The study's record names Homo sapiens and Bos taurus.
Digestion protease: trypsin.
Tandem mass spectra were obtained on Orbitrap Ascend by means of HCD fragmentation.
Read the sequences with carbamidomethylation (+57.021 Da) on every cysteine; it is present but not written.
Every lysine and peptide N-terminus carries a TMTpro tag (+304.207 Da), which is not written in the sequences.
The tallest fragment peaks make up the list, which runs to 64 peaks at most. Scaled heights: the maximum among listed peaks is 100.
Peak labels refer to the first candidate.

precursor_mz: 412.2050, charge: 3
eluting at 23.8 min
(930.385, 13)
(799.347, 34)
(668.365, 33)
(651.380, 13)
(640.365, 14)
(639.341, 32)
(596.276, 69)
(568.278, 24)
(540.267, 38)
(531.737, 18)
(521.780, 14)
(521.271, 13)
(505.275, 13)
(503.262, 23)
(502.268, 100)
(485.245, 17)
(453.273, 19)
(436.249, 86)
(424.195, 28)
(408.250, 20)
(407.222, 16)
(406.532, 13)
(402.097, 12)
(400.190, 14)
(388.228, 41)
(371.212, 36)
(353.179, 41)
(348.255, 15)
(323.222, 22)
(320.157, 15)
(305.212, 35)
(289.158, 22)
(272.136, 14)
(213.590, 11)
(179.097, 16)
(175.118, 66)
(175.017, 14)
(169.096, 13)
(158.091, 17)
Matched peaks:
502.268  y4
436.249  b1
596.276  b2
175.118  y1
388.228  y3
305.212  cleaved tag
799.347  y6
639.341  y5
424.195  b4^2
568.278  a2
289.158  y2
408.250  a1
485.245  y4-17
158.091  y1-17
272.136  y2-17
400.190  y6^2
406.532  precursor-17^3
Sequence: MCHNVNR
P(correct): 0.99
Modified residues: only the fixed ones | Formula: C43[13C]7H84N16[15N]2O14S2 | Share of listed intensity explained: 60% | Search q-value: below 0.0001 | Protein: GMP synthase [glutamine-hydrolyzing] (GMPS, P49915) | Order not fixed by the main ion series: none